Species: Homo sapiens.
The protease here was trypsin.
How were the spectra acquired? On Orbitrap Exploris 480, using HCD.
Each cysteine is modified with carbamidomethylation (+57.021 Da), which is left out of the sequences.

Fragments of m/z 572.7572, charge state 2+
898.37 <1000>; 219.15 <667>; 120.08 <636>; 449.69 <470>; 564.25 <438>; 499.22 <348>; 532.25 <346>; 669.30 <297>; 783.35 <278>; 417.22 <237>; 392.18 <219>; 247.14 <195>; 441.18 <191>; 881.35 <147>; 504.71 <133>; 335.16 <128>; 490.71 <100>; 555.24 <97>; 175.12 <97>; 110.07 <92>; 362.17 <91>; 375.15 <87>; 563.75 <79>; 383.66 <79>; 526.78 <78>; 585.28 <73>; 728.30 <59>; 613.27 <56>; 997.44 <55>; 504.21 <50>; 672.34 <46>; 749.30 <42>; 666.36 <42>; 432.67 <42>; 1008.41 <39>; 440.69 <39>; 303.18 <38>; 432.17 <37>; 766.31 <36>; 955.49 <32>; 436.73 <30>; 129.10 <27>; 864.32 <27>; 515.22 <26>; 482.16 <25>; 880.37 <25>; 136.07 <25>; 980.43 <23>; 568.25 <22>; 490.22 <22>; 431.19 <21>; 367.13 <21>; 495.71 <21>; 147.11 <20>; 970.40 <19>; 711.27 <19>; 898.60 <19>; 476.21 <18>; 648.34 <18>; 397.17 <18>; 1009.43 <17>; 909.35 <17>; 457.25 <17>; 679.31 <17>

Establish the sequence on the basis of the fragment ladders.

Precursor record: m/z 572.7572 | charge 2+ | neutral mass 1143.500 Da.

y ions: C-terminus first, starting mass water plus a proton (19.018):
y1 175.12: +156.10 = R
y2 303.18: +128.06 = Q
y3 417.22: +114.04 = N
y4 532.25: +115.03 = D
y5 669.30: +137.05 = H
y6 783.35: +114.05 = N
y7 898.37: +115.02 = D
y8 997.44: +99.07 = V
Spacing between the final y ion and MH+: 147.07 = F

b ions: N-terminus first, starting mass one proton (1.007):
b2 247.14: +246.13 = a gap that may be F + V (this step gives no order)
b3 362.17: +115.03 = D
b4 476.21: +114.04 = N
b5 613.27: +137.06 = H
b6 728.30: +115.03 = D
b8 970.40: +242.10 = a gap that may be N + Q (this step gives no order)
Gap from the last b ion to MH+ - H2O: 156.10 = R

The peptide matched here is FVDNHDNQR; its mass is calculated as 1143.506 Da.

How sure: 99%
Annotation: y7 (898.37), a2 (219.15), Imm-F (120.08), y7++ (449.69), prec-NH3++ (564.25), y8++ (499.22), y4 (532.25), y5 (669.30), y6 (783.35), y3 (417.22), y6++ (392.18), b2 (247.14), y7-NH3++ (441.18), y7-NH3 (881.35), y5++ (335.16), y8-NH3++ (490.71), y1 (175.12), Imm-H (110.07), b3 (362.17), prec-H2O++ (563.75), y6-NH3++ (383.66), a5 (585.28), b6 (728.30), b5 (613.27), y8 (997.44), y7-H2O++ (440.69), y2 (303.18), y4-NH3 (515.22), int DNHD (482.16), y7-H2O (880.37), y8-H2O++ (490.22), int DNH (367.13), b8 (970.40), b6-NH3 (711.27), b4 (476.21)